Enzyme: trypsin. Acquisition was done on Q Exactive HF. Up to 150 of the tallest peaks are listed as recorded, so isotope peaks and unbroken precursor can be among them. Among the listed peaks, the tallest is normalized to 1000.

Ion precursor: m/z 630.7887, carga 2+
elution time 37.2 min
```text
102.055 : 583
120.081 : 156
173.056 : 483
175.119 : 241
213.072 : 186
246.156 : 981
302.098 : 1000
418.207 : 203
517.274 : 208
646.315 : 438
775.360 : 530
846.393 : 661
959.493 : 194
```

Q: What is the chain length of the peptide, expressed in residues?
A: The peptide has 12 residues.

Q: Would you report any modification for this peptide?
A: No.

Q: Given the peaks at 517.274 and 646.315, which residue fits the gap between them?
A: The gap amounts to 129.041; the matching residue is glutamate (E) at residue mass 129.043.

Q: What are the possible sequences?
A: DGELAEEVGDAR
Estimated probability: 0.99
Other possibilities: none in contention

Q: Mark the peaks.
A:
mz,ion
175.12,y1
246.16,y2
418.21,y4
517.27,y5
646.32,y6
775.36,y7
846.39,y8
173.06,b2
302.10,b3
102.06,imm(E)

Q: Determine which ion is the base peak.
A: The signal at m/z 302.098 corresponds to b3, namely the first 3 residues (DGE), charge 1+.